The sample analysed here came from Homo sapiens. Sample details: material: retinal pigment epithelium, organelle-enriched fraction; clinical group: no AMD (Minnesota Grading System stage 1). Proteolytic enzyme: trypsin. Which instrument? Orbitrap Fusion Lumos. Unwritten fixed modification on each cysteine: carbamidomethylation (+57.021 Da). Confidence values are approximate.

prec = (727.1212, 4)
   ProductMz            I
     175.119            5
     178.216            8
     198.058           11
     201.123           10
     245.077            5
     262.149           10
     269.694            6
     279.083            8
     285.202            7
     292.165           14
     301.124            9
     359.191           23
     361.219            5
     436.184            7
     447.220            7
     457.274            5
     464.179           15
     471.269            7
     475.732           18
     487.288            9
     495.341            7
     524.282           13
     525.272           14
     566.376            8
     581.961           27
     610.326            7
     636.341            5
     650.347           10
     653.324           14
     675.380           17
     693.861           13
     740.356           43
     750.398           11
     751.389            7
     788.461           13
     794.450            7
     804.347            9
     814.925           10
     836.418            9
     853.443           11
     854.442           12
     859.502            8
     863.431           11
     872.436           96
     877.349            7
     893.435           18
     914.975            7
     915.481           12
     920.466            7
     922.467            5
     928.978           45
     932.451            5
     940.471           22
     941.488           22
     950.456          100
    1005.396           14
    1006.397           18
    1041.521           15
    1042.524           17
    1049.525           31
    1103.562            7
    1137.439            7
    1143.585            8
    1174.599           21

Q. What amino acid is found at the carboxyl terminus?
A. Lysine (K)

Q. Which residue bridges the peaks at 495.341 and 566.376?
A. The interval measures 71.035 and matches alanine (A), residue mass 71.037.

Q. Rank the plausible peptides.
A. RKPIAGGGGFSDKDLEDIVGGGEYKPDK
How sure: 99%
Close rivals: none close

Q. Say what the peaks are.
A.
245.077: ED internal
285.202: b2+
292.165: YK internal
359.191: y3+
447.220: y8++
471.269: b10++
475.732: y9++
487.288: y4+
495.341: b4+
525.272: y10++
566.376: b5+
581.961: b17+++
636.341: b13++
650.347: y5+
693.861: b14++
750.398: b15++
751.389: y14-H2O++
794.450: b9+
814.925: b16++
836.418: y7+
863.431: b17-H2O++
872.436: b17++
893.435: y8+
920.466: b27+++
928.978: b18++
932.451: y9-H2O+
950.456: y9+
1049.525: y10+
1143.585: b12+

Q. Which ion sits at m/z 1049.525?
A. m/z 1049.525 = y10+; the last 10 residues (VGGGEYKPDK), charge 1+.

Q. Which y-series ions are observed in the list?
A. y3, y4, y5, y7, y8, y9 and y10.

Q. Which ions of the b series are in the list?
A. b2, b4, b5, b9, b10, b12, b13, b14, b15, b16, b17, b18 and b27.

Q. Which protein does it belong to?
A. CD99 antigen-like protein 2 (CD99L2, Q8TCZ2), residues 136 to 163.